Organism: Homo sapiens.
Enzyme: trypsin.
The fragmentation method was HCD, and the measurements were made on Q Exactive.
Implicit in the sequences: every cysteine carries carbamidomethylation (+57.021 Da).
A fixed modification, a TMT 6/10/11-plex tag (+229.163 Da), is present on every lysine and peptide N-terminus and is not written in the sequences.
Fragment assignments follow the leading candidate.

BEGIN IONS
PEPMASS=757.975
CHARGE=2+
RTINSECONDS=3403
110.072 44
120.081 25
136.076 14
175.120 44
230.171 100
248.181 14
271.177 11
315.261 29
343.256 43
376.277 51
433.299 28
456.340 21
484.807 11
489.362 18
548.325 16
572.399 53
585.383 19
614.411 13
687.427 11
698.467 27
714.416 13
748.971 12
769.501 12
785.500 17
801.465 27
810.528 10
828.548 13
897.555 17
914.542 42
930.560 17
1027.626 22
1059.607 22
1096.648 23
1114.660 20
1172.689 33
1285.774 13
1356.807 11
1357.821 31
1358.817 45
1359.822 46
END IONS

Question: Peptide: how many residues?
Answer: The peptide is 11 residues long.

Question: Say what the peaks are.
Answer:
y1: 175.120
whole tag: 230.171
y2-NH3: 271.177
a1: 315.261
b1: 343.256
b2: 456.340
b3: 585.383
p-H2O^2: 748.971
b5: 801.465
b6: 914.542
y8: 930.560
b7: 1027.626
y9: 1059.607
b8-H2O: 1096.648
b8: 1114.660
y10: 1172.689

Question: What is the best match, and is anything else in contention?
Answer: LLEESLLSLIR
Est. probability: 99%

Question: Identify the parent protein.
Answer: Nesprin-3 (SYNE3, Q6ZMZ3), residues 742 to 752.

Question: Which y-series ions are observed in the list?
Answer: y1, y8, y9 and y10.

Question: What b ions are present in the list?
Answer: b1, b2, b3, b5, b6, b7 and b8.